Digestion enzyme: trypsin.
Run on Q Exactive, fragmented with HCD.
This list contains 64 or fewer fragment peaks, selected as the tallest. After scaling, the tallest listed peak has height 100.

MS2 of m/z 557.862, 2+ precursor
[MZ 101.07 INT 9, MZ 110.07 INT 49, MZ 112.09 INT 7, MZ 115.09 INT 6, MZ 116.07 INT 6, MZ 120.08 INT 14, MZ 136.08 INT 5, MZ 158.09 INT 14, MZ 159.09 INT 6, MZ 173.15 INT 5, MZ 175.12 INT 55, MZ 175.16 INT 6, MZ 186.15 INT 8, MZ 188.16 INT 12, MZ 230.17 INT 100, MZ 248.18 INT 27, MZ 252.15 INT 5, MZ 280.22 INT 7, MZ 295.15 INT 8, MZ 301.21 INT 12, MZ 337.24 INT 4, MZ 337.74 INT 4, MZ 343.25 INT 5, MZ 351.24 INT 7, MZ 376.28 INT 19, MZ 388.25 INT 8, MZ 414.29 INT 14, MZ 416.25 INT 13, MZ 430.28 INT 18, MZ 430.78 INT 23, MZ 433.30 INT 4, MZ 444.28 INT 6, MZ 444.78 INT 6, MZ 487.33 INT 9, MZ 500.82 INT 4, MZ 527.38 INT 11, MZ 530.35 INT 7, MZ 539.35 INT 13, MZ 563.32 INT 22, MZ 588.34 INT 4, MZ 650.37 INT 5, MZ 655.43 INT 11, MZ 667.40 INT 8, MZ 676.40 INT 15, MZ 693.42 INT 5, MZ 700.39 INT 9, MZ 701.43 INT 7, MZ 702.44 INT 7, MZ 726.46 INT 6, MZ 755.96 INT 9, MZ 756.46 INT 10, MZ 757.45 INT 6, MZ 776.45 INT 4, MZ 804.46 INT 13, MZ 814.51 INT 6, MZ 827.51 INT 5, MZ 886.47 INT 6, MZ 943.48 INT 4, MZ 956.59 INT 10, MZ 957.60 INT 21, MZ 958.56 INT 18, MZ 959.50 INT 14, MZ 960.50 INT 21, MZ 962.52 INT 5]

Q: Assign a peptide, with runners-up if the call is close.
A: [TMT6plex]-AILQATLR
Confidence in the match: confident, 99%
Lower-ranked matches: nothing close

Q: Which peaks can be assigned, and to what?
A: 101.07 = imm(Q); 112.09 = imm(R-17); 158.09 = y1-17; 175.12 = y1; 230.17 = tag ion; 301.21 = b1; 414.29 = b2; 527.38 = b3; 588.34 = y5; 655.43 = b4; 701.43 = y6; 726.46 = b5; 814.51 = y7; 827.51 = b6